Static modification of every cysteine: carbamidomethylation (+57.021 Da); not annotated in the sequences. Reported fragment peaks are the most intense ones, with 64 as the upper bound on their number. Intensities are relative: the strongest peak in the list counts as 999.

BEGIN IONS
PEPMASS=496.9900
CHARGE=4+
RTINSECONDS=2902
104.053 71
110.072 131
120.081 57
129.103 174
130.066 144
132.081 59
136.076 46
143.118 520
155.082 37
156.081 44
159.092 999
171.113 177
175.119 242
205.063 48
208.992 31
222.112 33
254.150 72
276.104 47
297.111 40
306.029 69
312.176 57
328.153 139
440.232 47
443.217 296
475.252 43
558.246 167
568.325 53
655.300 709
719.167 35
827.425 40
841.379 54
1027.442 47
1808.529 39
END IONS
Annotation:
mz,ion
175.119,y1 +R
312.176,y2 +H
443.217,y3 +M
222.112,y3^2
558.246,y4 +D
655.300,y5 +P
328.153,y5^2
841.379,y6 +W
1027.442,y7 +W
171.113,b2 +AV
143.118,a2
155.082,PG internal
254.150,PGV internal
276.104,GAM[Oxidation] internal
440.232,PGVW internal
104.053,imm. M
110.072,imm. H
159.092,imm. W
Call: AVMGAM[Oxidation]KPGVWWPDMHR
Conf.: 55%
Runners-up: AVM[Oxidation]GAMKPGVWWPDMHR - 45%
The doubt is over which residue is modified.
From protein: Xaa-Pro dipeptidase (PEPD, P12955); Measured neutral mass: 1983.931 Da

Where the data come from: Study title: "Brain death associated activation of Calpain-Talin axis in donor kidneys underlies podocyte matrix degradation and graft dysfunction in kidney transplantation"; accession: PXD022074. The analysed material came from Homo sapiens. The sample: run type: fraction series; material: kidney cortex biopsy, pooled; fraction: gel slice 13. Protease used: trypsin. Mass spectrometer: Q Exactive HF.